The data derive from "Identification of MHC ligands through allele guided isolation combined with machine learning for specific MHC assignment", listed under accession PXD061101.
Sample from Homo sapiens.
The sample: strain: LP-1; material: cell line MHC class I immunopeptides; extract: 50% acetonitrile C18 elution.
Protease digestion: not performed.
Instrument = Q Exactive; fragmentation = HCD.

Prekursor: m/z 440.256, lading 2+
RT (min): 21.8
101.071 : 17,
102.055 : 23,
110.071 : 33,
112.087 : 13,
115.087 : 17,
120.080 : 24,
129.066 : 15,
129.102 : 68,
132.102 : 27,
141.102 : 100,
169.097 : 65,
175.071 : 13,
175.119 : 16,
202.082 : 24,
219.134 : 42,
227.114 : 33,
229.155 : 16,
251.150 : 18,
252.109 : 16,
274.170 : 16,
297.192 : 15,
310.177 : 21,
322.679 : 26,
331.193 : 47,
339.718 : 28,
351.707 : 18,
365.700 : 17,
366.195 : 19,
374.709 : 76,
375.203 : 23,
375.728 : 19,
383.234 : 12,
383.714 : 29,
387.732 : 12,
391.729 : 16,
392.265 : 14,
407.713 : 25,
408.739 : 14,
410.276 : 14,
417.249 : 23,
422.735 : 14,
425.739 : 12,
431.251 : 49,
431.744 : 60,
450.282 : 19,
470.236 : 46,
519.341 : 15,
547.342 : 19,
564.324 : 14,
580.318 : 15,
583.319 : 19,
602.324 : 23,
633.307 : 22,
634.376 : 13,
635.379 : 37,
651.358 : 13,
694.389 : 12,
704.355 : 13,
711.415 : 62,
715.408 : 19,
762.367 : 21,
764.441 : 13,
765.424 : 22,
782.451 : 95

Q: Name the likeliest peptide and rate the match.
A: PAKLHNSL
Match confidence: 99%
Alternative assignments: none close

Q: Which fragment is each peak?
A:
mz,ion
110.071,imm. H
132.102,y1
141.102,a2
169.097,b2
202.082,internal NS
219.134,y2
251.150,internal LH
252.109,internal HN
274.170,b5++
297.192,b3
322.679,b6-NH3++
331.193,b6++
365.700,b7-H2O++
366.195,b7-NH3++
374.709,b7++
391.729,y7++
392.265,b4-H2O
410.276,b4
431.251,precursor-H2O++
431.744,precursor-NH3++
450.282,internal AKLH
470.236,y4
583.319,y5
694.389,y6-NH3
711.415,y6
764.441,y7-H2O
765.424,y7-NH3
782.451,y7